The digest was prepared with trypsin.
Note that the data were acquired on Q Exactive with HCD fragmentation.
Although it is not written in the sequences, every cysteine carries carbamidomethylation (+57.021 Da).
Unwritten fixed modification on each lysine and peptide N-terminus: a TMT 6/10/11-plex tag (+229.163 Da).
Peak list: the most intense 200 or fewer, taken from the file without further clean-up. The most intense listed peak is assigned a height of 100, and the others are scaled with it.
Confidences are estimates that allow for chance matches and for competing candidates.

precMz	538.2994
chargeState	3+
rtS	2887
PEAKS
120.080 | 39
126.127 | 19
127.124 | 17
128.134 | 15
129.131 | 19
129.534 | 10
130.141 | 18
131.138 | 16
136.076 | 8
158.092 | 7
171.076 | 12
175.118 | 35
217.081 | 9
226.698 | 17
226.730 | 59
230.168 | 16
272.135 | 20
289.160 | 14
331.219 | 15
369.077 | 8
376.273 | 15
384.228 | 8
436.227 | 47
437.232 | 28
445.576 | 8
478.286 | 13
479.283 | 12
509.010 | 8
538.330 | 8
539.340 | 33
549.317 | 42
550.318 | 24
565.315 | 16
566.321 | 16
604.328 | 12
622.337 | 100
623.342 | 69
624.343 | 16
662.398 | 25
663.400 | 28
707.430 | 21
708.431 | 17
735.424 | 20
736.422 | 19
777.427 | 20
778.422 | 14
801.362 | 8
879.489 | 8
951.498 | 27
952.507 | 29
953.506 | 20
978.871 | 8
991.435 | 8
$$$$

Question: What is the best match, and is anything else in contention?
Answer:
  TFSGLTDLLFNR, probability 0.99

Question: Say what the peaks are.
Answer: y(1) = 175.12; y(2) = 289.16; y(3) = 436.23; y(4) = 549.32; y(5) = 662.40; y(6) = 777.43; b(1) = 331.22; b(2) = 478.29; b(3) = 565.32; b(4) = 622.34; b(5) = 735.42; b(7) = 951.50; y(1)-NH3 = 158.09; y(2)-NH3 = 272.14; b(4)-H2O = 604.33; a(5) = 707.43; int(TD) = 217.08; immonium F = 120.08; cleaved tag = 230.17; tag reporter = 126.13; tag reporter = 127.12; tag reporter = 128.13; tag reporter = 129.13; tag reporter = 130.14; tag reporter = 131.14; y(3) isotope = 437.23; y(4) isotope = 550.32; b(4) isotope = 623.34; b(4) 2nd isotope = 624.34; a(5) isotope = 708.43; b(5) isotope = 736.42; y(6) isotope = 778.42; b(7) isotope = 952.51; b(7) 2nd isotope = 953.51

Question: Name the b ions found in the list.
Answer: b1, b2, b3, b4, b5 and b7.